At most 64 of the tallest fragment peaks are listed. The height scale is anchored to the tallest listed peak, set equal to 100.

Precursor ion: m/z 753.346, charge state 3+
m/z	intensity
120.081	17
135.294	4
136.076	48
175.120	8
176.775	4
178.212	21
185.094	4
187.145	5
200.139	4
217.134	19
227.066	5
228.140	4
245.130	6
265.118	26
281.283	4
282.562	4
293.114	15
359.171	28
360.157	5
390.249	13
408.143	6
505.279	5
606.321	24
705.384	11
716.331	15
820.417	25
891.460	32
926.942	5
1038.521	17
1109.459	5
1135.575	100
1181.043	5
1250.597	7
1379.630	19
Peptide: YEDPFNIEDPFADVTDSKR
Assignment confidence: very strong, 99%
Other possibilities: -
Mods: none
Chemical formula: C100H144N24O36
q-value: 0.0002
From protein: Epidermal growth factor receptor substrate 15-like 1 (LOC113501223, A0A7E5WBN4)
Precursor neutral mass: 2257.016 Da
Order taken from the database: Y1-E2, P4-I7, S17-K18
Annotation:
120.081	17	imm(F)
135.294	4	?
136.076	48	imm(Y)
175.120	8	y(1)
176.775	4	?
178.212	21	?
185.094	4	?
187.145	5	?
200.139	4	?
217.134	19	int. PF-CO
227.066	5	?
228.140	4	?
245.130	6	int. PF
265.118	26	a(2)
281.283	4	?
282.562	4	?
293.114	15	b(2)
359.171	28	int. PFN
360.157	5	int. DPF
390.249	13	y(3)
408.143	6	b(3)
505.279	5	y(4)
606.321	24	y(5)
705.384	11	y(6)
716.331	15	int. PFNIED
820.417	25	y(7)
891.460	32	y(8)
926.942	5	?
1038.521	17	y(9)
1109.459	5	?
1135.575	100	y(10)
1181.043	5	?
1250.597	7	y(11)
1379.630	19	y(12)

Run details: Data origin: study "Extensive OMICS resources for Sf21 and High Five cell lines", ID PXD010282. Organisms in this study: Spodoptera frugiperda and Trichoplusia ni. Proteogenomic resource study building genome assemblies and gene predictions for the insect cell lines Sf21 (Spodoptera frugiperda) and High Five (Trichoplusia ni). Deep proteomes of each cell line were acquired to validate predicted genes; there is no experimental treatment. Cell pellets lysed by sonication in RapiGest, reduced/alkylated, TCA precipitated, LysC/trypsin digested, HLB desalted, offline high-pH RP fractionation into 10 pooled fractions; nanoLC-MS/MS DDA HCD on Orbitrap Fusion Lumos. Sample conditions: strain: High Five; material: cells; extract: tryptic peptides, high pH reversed-phase prefractionated; method: MaxQuant Andromeda peak list, HCD FTMS. Digestion of the proteins employed trypsin. Peaks come from MaxQuant's processed lists, in which most multiply charged fragments are given as 1+.